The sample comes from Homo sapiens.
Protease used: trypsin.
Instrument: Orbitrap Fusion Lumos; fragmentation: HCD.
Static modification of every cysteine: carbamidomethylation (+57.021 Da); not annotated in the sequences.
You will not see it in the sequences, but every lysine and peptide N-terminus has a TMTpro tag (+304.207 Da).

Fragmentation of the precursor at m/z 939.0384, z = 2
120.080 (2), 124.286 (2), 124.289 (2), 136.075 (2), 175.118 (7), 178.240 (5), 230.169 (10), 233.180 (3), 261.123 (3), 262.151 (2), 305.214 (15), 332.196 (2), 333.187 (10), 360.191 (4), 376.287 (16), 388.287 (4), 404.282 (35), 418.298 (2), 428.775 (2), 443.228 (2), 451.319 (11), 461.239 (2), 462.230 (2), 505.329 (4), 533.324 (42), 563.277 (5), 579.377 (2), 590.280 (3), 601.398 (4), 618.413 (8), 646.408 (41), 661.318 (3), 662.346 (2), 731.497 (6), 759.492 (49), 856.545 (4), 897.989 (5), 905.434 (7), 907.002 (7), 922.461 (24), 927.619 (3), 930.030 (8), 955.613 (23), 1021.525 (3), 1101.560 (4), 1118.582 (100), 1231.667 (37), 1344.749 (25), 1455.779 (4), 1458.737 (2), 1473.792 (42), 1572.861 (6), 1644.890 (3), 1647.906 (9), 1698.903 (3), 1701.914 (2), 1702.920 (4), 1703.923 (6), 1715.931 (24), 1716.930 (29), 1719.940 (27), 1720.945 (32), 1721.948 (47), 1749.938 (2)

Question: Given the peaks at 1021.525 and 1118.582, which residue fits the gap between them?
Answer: The spacing comes out at 97.057. That corresponds to proline (P), residue mass 97.053.

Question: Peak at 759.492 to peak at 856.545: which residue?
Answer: They sit 97.053 apart, and that matches proline (P) (residue mass 97.053).

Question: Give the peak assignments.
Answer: 175.118 y(1) | 262.151 y(2) | 333.187 y(3) | 462.230 y(4) | 563.277 y(5) | 662.346 y(6) | 922.461 y(8) | 1021.525 y(9) | 1118.582 y(10) | 1231.667 y(11) | 1344.749 y(12) | 1473.792 y(13) | 404.282 b(1) | 533.324 b(2) | 646.408 b(3) | 759.492 b(4) | 856.545 b(5) | 955.613 b(6) | 905.434 y(8)-NH3 | 1101.560 y(10)-NH3 | 1455.779 y(13)-H2O | 376.287 a(1) | 505.329 a(2) | 618.413 a(3) | 731.497 a(4) | 927.619 a(6) | 930.030 precursor-H2O(2+) | 261.123 PY internal | 360.191 VPY internal | 461.239 PYVT internal | 590.280 PYVTE internal | 661.318 PYVTEA internal | 136.075 imm(Y) | 305.214 whole tag

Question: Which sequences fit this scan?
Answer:
* VEILPVPYVTEASR [very strong]

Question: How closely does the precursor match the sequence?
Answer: The calculated m/z equals 939.0388; accordingly, the error equals -0.4 ppm.